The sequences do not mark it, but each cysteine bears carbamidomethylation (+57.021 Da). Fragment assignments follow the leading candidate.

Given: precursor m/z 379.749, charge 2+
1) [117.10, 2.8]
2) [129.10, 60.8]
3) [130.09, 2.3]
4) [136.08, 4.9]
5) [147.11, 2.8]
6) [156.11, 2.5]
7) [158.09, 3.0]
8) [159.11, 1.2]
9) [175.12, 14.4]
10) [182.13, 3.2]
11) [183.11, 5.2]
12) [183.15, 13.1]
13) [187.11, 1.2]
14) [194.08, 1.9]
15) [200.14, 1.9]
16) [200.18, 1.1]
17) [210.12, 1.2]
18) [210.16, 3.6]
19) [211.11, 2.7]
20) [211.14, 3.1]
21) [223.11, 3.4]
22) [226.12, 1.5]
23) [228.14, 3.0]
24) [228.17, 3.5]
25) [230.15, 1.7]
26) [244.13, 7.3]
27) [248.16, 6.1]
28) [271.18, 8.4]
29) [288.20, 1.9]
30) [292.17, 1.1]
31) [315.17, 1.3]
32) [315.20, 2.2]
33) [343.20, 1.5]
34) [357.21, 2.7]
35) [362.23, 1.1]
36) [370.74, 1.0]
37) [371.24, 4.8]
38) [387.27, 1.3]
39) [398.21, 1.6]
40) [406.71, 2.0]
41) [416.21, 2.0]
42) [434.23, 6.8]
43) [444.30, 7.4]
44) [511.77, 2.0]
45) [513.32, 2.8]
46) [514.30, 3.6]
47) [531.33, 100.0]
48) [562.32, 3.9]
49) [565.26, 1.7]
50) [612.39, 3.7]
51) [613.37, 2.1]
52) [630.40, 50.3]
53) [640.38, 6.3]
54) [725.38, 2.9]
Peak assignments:
- y1 +R, 175.12
- y2 +L, 288.20
- y3 +V, 387.27
- y4 +G, 444.30
- y5 +S, 531.33
- y6 +V, 630.40
- b2 +KV, 228.17
- b3 +S, 315.20
- y1-NH3, 158.09
- y2-NH3, 271.18
- y5-H2O, 513.32
- y5-NH3, 514.30
- y6-H2O, 612.39
- y6-NH3, 613.37
- b2-H2O, 210.16
- b2-NH3, 211.14
- a2, 200.18
- precursor-H2O++, 370.74
- precursor-NH3++, 371.24
- internal-VS-CO, 159.11
- internal-VS, 187.11
- internal-VSG-H2O, 226.12
- internal-VSG, 244.13
- internal-VSGV, 343.20
- internal-SGVL, 357.21
Peptide matches: {"KVSGVLR": 0.99}
Formula: C33H63N11O9
Matched intensity: 61%
Backbone bonds with an ion: 6 of 6
Protein's organism: Homo sapiens
Stretches of unproven order: none

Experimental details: Sample from Homo sapiens. Digestion of the proteins employed trypsin. The peptide ions were fragmented by HCD.